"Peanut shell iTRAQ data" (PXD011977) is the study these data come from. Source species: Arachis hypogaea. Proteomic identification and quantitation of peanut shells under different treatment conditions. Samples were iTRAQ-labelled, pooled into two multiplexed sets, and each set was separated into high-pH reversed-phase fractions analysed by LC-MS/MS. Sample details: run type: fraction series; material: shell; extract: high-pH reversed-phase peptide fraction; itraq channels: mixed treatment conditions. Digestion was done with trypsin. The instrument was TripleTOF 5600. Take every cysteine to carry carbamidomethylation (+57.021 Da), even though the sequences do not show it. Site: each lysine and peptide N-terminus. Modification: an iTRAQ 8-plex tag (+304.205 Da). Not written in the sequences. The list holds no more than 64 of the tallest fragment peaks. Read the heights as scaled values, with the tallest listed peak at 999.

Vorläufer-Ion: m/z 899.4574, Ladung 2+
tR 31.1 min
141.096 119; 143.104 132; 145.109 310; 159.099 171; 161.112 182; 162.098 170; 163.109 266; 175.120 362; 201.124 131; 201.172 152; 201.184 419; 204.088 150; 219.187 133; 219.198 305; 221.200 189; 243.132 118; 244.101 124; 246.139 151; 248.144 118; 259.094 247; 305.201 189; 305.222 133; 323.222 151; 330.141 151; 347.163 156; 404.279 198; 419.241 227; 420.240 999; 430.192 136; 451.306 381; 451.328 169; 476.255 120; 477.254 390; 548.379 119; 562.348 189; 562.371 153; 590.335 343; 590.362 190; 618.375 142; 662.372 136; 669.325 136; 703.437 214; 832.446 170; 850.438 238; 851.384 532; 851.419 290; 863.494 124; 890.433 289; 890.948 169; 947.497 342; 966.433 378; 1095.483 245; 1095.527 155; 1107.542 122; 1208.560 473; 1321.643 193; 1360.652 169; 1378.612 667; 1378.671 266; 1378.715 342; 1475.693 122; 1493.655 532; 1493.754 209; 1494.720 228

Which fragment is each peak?
175.12  y1 +R
347.16  y3 +GD
851.38  y8
966.43  y9 +D
1095.48  y10 +E
1208.56  y11 +L
1321.64  y12 +I
1378.67  y13 +G
420.24  b1 +D
477.25  b2 +G
590.34  b3 +I
703.44  b4 +L
947.50  b6 +ED
330.14  y3-NH3
1360.65  y13-H2O
562.35  a3
890.43  parent-H2O++
890.95  parent-NH3++

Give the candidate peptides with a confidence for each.
DGILEDFATQGGDR, very strong, 99%